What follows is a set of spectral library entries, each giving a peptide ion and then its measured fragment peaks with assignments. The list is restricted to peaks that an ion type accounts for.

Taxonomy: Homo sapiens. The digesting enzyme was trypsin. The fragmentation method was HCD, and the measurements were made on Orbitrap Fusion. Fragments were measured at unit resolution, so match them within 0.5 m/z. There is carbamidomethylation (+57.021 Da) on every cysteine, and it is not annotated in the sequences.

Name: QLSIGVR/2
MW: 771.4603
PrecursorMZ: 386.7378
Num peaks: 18
175.08 27 y1
214.18 20 a2
224.12 12 b2-H2O
242.14 3 b2
274.22 9 y2
311.18 4 b3-H2O
312.14 6 b3-NH3
329.14 3 b3
331.28 72 y3
377.89 62 precursor-H2O++
444.34 22 y4
445.32 9 y4 isotope
481.27 6 b5-H2O
513.39 3 y5-H2O
531.36 100 y5
532.29 29 y5 isotope
644.41 11 y6
645.50 6 y6 isotope
Est. probability: 0.99

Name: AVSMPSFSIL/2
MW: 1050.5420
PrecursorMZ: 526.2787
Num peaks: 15
120.09 30 imm. F
132.11 100 y1
143.09 86 a2
171.10 59 b2
240.17 28 b3-H2O
245.22 18 y2
258.17 35 b3
314.24 22 y3-H2O
332.12 18 y3
371.23 14 b4-H2O
479.40 10 y4
517.20 12 precursor-H2O++
663.42 27 y6
789.36 22 b8-H2O
807.31 12 b8
Est. probability: 0.99